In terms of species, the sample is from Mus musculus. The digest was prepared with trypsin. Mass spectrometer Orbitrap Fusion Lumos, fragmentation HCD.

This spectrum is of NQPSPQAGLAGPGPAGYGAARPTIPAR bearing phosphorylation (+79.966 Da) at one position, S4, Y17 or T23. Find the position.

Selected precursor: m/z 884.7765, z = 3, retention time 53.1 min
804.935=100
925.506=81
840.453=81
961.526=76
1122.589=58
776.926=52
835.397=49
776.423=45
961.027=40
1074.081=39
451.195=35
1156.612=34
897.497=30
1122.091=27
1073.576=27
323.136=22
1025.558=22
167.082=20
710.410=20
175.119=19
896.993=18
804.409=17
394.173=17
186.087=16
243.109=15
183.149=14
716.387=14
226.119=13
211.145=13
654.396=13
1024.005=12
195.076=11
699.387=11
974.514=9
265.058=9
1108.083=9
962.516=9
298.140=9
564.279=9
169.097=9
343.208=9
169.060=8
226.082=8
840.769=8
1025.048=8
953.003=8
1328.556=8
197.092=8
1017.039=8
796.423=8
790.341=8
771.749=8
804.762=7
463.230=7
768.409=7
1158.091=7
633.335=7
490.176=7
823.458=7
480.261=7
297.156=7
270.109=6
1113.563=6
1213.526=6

S4 fits y17^2 at 804.935, y18^2 at 840.453 and y20^2 at 925.506; the alternative, Y17, fails to. The observation of y17^2 at 804.935, y18^2 at 840.453 and y20^2 at 925.506 is consistent with S4 and inconsistent with T23. With the modification at S4, the peptide reads NQPS(ph)PQAGLAGPGPAGYGAARPTIPAR.

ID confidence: 99%
Peak assignments:
y17^2: 804.935
y20^2: 925.506
y18^2: 840.453
y21^2 iso1: 961.526
y16^2 iso1: 776.926
y16^2: 776.423
y21^2: 961.027
y23^2 iso1: 1074.081
y25-H3PO4^2: 1156.612
y19^2 iso1: 897.497
y23^2: 1073.576
b3-NH3: 323.136
y1: 175.119
y19^2: 896.993
b2: 243.109
internal-IP-CO: 183.149
internal-QP: 226.119
internal-IP: 211.145
y6: 654.396
y14^2: 699.387
internal-PS(ph): 265.058
y24-H3PO4^2: 1108.083
internal-PA: 169.097
y3: 343.208
b2-NH3: 226.082
y22^2: 1025.048
y17-NH3^2: 796.423
internal-PQA: 297.156